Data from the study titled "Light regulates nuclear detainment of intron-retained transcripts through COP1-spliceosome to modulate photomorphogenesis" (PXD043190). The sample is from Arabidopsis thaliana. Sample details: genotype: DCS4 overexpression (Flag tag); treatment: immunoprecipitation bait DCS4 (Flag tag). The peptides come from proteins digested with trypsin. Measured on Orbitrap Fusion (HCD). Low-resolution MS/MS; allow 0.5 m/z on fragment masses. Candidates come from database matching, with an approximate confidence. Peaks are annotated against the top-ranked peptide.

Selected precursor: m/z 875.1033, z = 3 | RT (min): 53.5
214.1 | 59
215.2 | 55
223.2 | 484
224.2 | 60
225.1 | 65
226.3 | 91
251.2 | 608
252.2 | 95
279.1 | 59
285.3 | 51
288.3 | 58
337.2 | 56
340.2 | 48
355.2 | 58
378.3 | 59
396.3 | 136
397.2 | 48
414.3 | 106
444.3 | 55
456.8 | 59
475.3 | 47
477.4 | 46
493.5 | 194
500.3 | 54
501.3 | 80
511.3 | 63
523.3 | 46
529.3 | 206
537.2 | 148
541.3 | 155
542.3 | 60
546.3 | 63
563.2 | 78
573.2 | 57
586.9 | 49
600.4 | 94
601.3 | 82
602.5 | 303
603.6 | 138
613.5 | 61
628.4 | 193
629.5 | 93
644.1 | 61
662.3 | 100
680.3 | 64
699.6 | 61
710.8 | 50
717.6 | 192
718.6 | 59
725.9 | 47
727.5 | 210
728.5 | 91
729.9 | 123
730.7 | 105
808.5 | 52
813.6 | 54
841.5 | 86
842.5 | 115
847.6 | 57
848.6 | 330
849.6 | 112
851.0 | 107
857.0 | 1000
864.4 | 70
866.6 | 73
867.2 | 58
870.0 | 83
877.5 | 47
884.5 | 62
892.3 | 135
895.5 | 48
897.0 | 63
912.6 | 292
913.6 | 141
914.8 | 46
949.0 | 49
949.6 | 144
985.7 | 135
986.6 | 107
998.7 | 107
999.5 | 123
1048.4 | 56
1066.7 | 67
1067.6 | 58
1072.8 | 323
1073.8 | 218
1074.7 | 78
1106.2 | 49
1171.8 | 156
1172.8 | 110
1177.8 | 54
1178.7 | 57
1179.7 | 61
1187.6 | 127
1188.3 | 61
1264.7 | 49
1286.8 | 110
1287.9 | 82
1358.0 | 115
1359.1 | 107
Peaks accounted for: 444.3 [y4], 602.5 [y6], 717.6 [y7], 848.6 [y8], 985.7 [y9], 493.5 [y9 2+], 1072.8 [y10], 1171.8 [y11], 1286.8 [y12], 644.1 [y12 2+], 729.9 [y14 2+], 892.3 [y18 2+], 998.7 [y20 2+], 1048.4 [y21 2+], 414.3 [b3], 529.3 [b4], 628.4 [b5], 727.5 [b6], 841.5 [b7], 912.6 [b8], 1066.7 [b10], 396.3 [b3-H2O], 511.3 [b4-H2O], 223.2 [a2], 600.4 [a5], 813.6 [a7], 251.2 [b2 or y5 2+], 501.3 [y5 or a4], 397.2 [b3-H2O 13C], 603.6 [y6 13C], 629.5 [b5 13C], 718.6 [y7 13C], 728.5 [b6 13C], 849.6 [y8 13C], 913.6 [b8 13C], 986.6 [y9 13C], 1073.8 [y10 13C], 1172.8 [y11 13C], 1287.9 [y12 13C]
Shortlist:
  HLYDVVNAPGVTADVSHMDTGAVVR (confident)
Mods: none | Formula: C113H179N33O37S | Calculated mass: 2622.2860 Da | Order taken from the database: H1-Y3, P9-G10, T12-A13, T20-G21, A22-R25